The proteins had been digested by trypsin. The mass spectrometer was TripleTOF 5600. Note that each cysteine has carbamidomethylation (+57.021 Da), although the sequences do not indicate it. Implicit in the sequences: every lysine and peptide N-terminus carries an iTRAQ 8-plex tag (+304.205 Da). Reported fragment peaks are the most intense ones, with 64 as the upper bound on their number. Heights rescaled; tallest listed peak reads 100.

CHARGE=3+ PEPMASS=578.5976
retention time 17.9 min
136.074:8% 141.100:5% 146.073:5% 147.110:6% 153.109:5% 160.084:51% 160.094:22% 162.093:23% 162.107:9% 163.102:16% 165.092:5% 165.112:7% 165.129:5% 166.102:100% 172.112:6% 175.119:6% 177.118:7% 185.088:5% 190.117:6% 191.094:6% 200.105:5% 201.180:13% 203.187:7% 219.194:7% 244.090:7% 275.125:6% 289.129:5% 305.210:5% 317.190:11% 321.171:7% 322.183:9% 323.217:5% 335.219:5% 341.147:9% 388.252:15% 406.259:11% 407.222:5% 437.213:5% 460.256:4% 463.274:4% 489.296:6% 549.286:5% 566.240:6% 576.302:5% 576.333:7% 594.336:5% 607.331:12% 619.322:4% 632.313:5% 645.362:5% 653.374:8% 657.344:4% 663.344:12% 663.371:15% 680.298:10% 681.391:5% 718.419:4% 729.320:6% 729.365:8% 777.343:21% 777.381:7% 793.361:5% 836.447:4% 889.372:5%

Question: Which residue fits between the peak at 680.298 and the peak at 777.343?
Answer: That is a gap of 97.045, so it matches proline (P) (residue mass 97.053).

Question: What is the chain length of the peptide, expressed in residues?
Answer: It contains 12 residues.

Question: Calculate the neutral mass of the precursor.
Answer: With 1.00728 as the proton mass, (m/z − 1.00728) × 3 = 1732.771 Da.

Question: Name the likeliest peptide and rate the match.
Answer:
1. TTSSM[+15.9949]EPNEMMR (0.99)

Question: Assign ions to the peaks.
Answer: 175.12 -> y1; 289.13 -> y2-NH3; 305.21 -> tag ion; 406.26 -> b1; 489.30 -> b2-H2O; 566.24 -> y4; 576.33 -> b3-H2O; 594.34 -> b3; 663.37 -> b4-H2O; 680.30 -> y5; 777.34 -> y6; 889.37 -> y7-NH3

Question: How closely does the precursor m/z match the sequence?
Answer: The m/z calculates to 578.5985, so the error is -1.6 ppm.

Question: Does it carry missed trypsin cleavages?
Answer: It has none.